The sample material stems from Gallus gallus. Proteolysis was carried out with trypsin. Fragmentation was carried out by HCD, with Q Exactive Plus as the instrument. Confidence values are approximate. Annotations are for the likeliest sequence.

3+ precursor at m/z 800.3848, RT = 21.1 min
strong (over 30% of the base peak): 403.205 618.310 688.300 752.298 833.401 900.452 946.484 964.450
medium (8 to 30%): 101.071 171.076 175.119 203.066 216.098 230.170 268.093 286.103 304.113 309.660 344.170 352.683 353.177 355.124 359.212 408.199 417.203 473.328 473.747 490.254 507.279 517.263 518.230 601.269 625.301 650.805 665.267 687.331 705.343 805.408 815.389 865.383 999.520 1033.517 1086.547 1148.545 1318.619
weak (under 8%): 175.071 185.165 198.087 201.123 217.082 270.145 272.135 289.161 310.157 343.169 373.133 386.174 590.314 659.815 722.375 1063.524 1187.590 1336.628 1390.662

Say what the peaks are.
101.071 is Imm-Q, 175.071 is int(SD-CO), 175.119 is y1, 198.087 is int(QS-H2O), 201.123 is int(IS), 203.066 is int(SD), 216.098 is int(QS), 217.082 is int(DT), 230.170 is whole tag, 272.135 is y2-NH3, 286.103 is int(SDT-H2O), 289.161 is y2, 304.113 is int(SDT), 359.212 is b1, 386.174 is y3-NH3, 403.205 is y3, 490.254 is b2, 518.230 is y4, 590.314 is a3, 601.269 is y5-CH4SO, 618.310 is b3, 665.267 is y5, 687.331 is b4-H2O, 688.300 is y6-CH4SO, 705.343 is b4, 752.298 is y6, 805.408 is a5, 815.389 is b5-H2O, 833.401 is b5, 865.383 is y7, 900.452 is y8-CH4SO, 946.484 is b6, 964.450 is y8, 999.520 is y9-CH4SO, 1033.517 is b7, 1063.524 is y9, 1086.547 is y10-CH4SO, 1148.545 is b8, 1318.619 is b10-H2O, 1336.628 is b10

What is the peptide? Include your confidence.
[TMT6plex]-EMQSQISDTSVVLSM[Oxidation]DNNR (0.99)